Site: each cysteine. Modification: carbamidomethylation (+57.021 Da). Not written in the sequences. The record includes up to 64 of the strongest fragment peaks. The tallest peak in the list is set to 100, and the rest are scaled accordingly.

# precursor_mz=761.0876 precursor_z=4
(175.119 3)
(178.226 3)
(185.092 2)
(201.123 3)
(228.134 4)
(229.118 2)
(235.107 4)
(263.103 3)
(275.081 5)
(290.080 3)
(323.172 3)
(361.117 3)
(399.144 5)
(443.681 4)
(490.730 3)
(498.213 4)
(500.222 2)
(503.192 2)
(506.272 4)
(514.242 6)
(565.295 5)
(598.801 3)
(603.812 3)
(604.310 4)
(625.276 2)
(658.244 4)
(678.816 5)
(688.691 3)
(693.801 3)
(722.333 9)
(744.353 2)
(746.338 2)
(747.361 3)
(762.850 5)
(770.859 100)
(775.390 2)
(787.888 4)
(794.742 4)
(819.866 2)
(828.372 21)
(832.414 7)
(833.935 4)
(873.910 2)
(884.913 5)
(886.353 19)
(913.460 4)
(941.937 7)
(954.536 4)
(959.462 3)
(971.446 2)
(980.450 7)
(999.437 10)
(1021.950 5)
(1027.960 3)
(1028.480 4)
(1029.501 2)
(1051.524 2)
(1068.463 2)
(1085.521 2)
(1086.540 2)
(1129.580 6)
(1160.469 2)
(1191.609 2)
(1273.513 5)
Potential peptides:
1. TCHVCLDICNIDPSCGFGSWRPSFR, very high, 99%
PTMs: only the fixed ones | Formula: C129H193N39O39S4 | Precursor mass error: +0.4 ppm | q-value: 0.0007 | Source protein: Collagen alpha-3(VI) chain (COL6A3, P12111) | Location: 2583-2607 | Taxon: Homo sapiens | Cleavage: one end was not made by the enzyme | Order not fixed by the main ion series: T1-H3, L6-D7, G16-R21, P22-F24
Annotated peaks: 770.859 [y13++], 828.372 [y14++], 886.353 [b7+], 999.437 [b8+], 722.333 [y12++], 941.937 [y16++], 514.242 [y13+++], 884.913 [y15++], 678.816 [y11++], 275.081 [internal-CN], 399.144 [b3+], 1021.950 [y17++], 1273.513 [b10+], 658.244 [b5+], 498.213 [b4+], 443.681 [b7++], 506.272 [y4+], 228.134 [internal-NI], 235.107 [internal-SF], 201.123 [internal-LD-CO], 175.119 [y1+], 598.801 [y10++], 693.801 [b11++], 500.222 [b8++], 819.866 [y14-NH3++], 971.446 [a8+], 503.192 [internal-DICN], 229.118 [internal-LD], 185.092 [internal-PS]

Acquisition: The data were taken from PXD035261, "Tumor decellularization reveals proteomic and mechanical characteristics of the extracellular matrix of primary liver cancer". The sample was sourced from Homo sapiens. The protease here was trypsin. The spectra come from Orbitrap Fusion Lumos, and fragmentation was by HCD.